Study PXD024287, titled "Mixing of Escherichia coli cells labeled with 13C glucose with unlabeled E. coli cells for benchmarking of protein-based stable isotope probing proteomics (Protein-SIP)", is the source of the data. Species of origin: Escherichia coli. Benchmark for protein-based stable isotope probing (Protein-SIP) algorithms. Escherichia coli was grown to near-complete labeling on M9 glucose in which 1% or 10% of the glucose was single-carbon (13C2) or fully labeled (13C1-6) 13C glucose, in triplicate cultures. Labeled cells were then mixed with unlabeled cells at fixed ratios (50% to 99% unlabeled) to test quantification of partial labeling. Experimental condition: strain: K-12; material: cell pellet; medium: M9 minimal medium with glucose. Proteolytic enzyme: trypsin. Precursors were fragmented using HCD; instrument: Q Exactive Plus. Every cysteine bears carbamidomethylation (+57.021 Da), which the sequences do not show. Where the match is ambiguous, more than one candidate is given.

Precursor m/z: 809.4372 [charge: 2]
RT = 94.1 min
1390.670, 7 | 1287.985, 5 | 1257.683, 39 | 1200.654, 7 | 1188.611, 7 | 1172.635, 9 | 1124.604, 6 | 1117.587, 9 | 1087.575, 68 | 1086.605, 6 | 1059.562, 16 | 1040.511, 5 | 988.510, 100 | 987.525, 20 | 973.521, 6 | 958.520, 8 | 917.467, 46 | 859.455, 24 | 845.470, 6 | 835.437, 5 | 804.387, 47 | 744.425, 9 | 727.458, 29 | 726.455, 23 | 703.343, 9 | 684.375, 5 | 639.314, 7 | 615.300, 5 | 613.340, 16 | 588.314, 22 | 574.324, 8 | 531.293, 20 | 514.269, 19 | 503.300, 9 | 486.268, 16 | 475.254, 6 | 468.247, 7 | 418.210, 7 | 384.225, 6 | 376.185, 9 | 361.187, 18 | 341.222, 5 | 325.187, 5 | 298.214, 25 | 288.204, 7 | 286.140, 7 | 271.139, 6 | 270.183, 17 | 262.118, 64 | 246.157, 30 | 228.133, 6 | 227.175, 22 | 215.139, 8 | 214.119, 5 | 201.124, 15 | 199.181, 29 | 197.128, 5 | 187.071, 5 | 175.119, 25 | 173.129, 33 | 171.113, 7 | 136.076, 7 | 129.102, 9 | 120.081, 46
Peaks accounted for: y1 at 175.119, y2 at 246.157, y5 at 588.314, y6 at 703.343, y7 at 804.387, y8 at 917.467, y9 at 988.510, y10 at 1087.575, y11 at 1200.654, b2 at 262.118, b3 at 361.187, b4 at 418.210, b5 at 531.293, b12 at 1257.683, b5-NH3 at 514.269, b6-NH3 at 613.340, b7-NH3 at 684.375, a5 at 503.300, int. GL at 171.113, int. N(deam)A at 187.071, int. IT-H2O at 197.128, int. NV at 214.119, int. IT at 215.139, int. VQ at 228.133, int. VGL at 270.183, int. NVG at 271.139, int. GLVA at 341.222, int. NVGL at 384.225, imm F at 120.081
Plausible peptides:
#1 FNVGLVAITDVQN(deam)AR - 0.70
#2 FNVGLVAITDVQ(deam)NAR - 0.15
#3 other - 0.15
Too few site-determining ions to place the modification firmly.
From protein: Outer membrane protein TolC (tolC, P02930)
Protein's organism: Escherichia coli
Observed mass: 1616.860 Da